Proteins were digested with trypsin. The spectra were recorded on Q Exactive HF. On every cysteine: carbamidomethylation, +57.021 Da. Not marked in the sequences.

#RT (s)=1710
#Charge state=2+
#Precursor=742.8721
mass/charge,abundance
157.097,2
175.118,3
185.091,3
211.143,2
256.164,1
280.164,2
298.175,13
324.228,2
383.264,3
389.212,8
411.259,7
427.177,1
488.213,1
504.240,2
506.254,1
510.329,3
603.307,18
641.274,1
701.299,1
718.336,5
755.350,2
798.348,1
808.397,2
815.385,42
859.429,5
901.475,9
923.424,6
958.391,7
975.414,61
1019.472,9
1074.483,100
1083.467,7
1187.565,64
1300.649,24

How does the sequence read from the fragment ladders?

The precursor, m/z 742.8721 with charge state 2+, has neutral mass 1483.730 Da.

Take water plus a proton (19.018) as the start and read the y series from the C-terminus:
y1 175.118: +156.100 = R
y3 389.212: +214.094 = a mass that would fit D + V
y4 504.240: +115.028 = D
y5 603.307: +99.067 = V
y6 718.336: +115.029 = D
y7 815.385: +97.049 = P
y8 975.414: +160.029 = C(+57.02)
y9 1074.483: +99.069 = V
y10 1187.565: +113.082 = L/I
y11 1300.649: +113.084 = L/I
Whole peptide (MH+) minus the last y ion: 184.09 = a mass that would fit P + S

b series | from N-terminus | start H+ (1.007):
b2 185.091: +184.084 = a mass that would fit P + S
b3 298.175: +113.084 = L/I
b4 411.259: +113.084 = L/I
b5 510.329: +99.070 = V

These singly charged ions give only part of the sequence: [184.084]LLVCPDVD[214.094]R. L stands for leucine or isoleucine, which have the same mass.

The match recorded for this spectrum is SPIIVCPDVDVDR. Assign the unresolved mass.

SP accounts for the 184.084 gap (calc. 184.085).
VD accounts for the 214.094 gap (calc. 214.095).
Its calculated mass is 1483.734 Da, and the precursor gives 1483.730.

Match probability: 0.99
Ion assignments: 157.097 -> a2; 175.118 -> y1; 185.091 -> b2; 211.143 -> int(PI); 280.164 -> b3-H2O; 298.175 -> b3; 324.228 -> int(PII); 383.264 -> a4; 389.212 -> y3; 411.259 -> b4; 427.177 -> int(PDVD); 488.213 -> y8²⁺; 504.240 -> y4; 510.329 -> b5; 603.307 -> y5; 641.274 -> int(PDVDVD); 718.336 -> y6; 815.385 -> y7; 958.391 -> y8-NH3; 975.414 -> y8; 1074.483 -> y9; 1187.565 -> y10; 1300.649 -> y11